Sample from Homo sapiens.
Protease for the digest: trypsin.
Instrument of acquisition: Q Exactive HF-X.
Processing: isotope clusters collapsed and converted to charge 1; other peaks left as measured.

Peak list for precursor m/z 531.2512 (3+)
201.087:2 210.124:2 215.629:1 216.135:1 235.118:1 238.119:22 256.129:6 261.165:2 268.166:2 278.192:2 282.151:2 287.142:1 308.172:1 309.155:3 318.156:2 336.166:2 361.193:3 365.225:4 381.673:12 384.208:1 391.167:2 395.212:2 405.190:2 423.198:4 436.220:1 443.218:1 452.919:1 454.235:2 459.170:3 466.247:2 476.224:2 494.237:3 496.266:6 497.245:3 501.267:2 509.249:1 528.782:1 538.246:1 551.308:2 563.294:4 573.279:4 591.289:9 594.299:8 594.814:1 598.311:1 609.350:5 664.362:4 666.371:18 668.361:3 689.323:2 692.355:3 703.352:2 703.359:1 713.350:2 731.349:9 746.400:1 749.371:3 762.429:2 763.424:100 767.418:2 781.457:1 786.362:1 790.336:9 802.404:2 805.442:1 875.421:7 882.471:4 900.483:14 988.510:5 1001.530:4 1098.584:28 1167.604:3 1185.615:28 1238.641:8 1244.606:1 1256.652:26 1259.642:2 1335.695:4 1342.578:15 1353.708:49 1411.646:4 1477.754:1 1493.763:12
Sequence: S[Phospho]APASPTHPGLMSPR[Label:13C(6)] 55%; else SAPAS[Phospho]PTHPGLMSPR[Label:13C(6)] 45%
The fragments leave the site open.
Source protein: Forkhead box protein K1 (FOXK1, P85037)
Measured neutral mass: 1590.732 Da
Matched peaks, taking the likeliest candidate:
235.118  internal HP
238.119  b(3)-H3PO4
256.129  internal PAS
261.165  y(2)-NH3
268.166  internal PGL
278.192  y(2)
309.155  b(4)-H3PO4
318.156  internal PTH-H2O
336.166  internal PTH
365.225  y(3)
423.198  internal SPTH
443.218  b(10)-H3PO4++
496.266  y(4)
501.267  y(9)++
591.289  internal PASPTH
609.350  y(5)
666.371  y(6)
731.349  b(8)-H3PO4
746.400  y(7)-NH3
763.424  y(7)
882.471  y(8)-H2O
900.483  y(8)
1001.530  y(9)
1098.584  y(10)
1167.604  y(11)-H2O
1185.615  y(11)
1238.641  y(12)-H2O
1256.652  y(12)
1335.695  y(13)-H2O
1353.708  y(13)